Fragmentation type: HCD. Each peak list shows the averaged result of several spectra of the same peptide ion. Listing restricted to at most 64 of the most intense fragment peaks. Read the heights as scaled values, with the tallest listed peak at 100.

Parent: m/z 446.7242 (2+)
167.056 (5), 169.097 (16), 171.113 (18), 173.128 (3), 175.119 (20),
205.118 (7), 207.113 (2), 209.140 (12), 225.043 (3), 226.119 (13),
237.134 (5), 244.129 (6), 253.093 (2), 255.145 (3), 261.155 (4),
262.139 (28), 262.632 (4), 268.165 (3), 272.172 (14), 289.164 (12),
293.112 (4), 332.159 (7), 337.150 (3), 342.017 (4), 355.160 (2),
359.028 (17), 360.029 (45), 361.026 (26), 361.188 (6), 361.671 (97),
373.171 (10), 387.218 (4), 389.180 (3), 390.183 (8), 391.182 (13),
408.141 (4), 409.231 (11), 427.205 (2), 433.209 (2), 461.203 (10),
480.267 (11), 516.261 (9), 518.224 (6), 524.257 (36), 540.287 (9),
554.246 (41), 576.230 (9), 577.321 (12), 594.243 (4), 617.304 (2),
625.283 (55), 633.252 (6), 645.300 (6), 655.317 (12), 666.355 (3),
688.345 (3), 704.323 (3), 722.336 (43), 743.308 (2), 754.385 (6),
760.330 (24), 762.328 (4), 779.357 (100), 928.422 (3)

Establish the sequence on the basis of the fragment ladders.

In neutral form, the 2+ precursor at m/z 446.7242 has a mass of 891.434 Da.

y ladder from the C-terminus, baseline water + proton = 19.018:
y2 262.139: +243.121 = possibly D + K, or R + S
y3 391.182: +129.043 = E
y4 554.246: +163.064 = Y
y5 625.283: +71.037 = A
y6 722.336: +97.053 = P
y7 779.357: +57.021 = G
MH+ exceeds the last y ion by 113.08, corresponding to L/I

b series, N-terminal end first, starting from the mass of a proton (1.007):
b2 171.113: +170.106 = possibly A + V, or G + L/I
b3 268.165: +97.052 = P

Combined: LGPAYE[243.121]. These steps give only the mass of each gap. L is written for L/I.

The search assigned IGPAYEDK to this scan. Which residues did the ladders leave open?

Gap 243.121 -> DK (243.122)
Calculated mass 891.434 Da; observed 891.434 Da.

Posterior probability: 99%
Identified fragments: 262.14 y2 | 391.18 y3 | 554.25 y4 | 625.28 y5 | 722.34 y6 | 361.67 y6^2 | 779.36 y7 | 390.18 y7^2 | 171.11 b2 | 268.17 b3 | 244.13 y2-H2O | 373.17 y3-H2O | 704.32 y6-H2O | 762.33 y7-NH3 | 169.10 int PA | 226.12 int GPA | 293.11 int YE | 332.16 int PAY | 389.18 int GPAY | 408.14 int YED | 461.20 int PAYE | 576.23 int PAYED